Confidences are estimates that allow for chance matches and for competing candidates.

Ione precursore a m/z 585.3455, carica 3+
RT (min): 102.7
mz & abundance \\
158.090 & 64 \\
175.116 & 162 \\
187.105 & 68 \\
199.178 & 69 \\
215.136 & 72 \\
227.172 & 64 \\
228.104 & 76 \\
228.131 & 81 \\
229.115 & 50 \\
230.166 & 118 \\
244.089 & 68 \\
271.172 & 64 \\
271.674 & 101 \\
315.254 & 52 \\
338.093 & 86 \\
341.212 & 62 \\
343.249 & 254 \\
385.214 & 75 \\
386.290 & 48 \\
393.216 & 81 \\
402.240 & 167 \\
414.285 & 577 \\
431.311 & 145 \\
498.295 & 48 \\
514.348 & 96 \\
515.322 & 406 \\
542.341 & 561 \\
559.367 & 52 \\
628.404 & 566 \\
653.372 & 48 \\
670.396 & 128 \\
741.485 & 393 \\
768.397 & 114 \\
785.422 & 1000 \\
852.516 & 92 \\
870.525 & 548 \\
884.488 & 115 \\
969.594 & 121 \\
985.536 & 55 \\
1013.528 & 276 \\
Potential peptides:
1. (+229.16)-LAQQDVEILLNLR (0.99)
Mods: a TMT 6/10/11-plex tag on the N-terminus | Molecular formula: C75[13C]4H137N20[15N]O23 | Precursor mass error: -8.8 ppm | Explained intensity: 91% | Backbone bonds with an ion: 11 of 12 | Source protein: RAD50-interacting protein 1 (Rint1, Q8BZ36) | Observed mass: 1753.015 Da | Stretches of unproven order: N11-L12
What each peak is:
  158.090 y1-NH3
  175.116 y1
  199.178 IL-CO internal
  227.172 IL internal
  228.131 LN internal
  229.115 VE internal
  230.166 cleaved tag
  244.089 QD internal
  271.172 y2-NH3
  315.254 a1
  341.212 LLN internal
  343.249 b1
  385.214 y3-NH3
  386.290 a2
  402.240 y3
  414.285 b2
  498.295 y4-NH3
  514.348 a3
  515.322 y4
  542.341 b3
  628.404 y5
  653.372 b4-NH3
  670.396 b4
  741.485 y6
  768.397 b5-NH3
  785.422 b5
  852.516 y7-H2O
  870.525 y7
  884.488 b6
  969.594 y8
  985.536 a7
  1013.528 b7

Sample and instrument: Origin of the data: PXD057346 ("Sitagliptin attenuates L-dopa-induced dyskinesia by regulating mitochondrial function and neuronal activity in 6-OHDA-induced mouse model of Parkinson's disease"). The sample is from Mus musculus. Sample conditions: run type: fraction series; material: striatum; mixed conditions: vehicle + L-dopa and sitagliptin + L-dopa; fraction: fraction 09. Proteolysis was carried out with trypsin. Instrument: Orbitrap Exploris 240; fragmentation: HCD.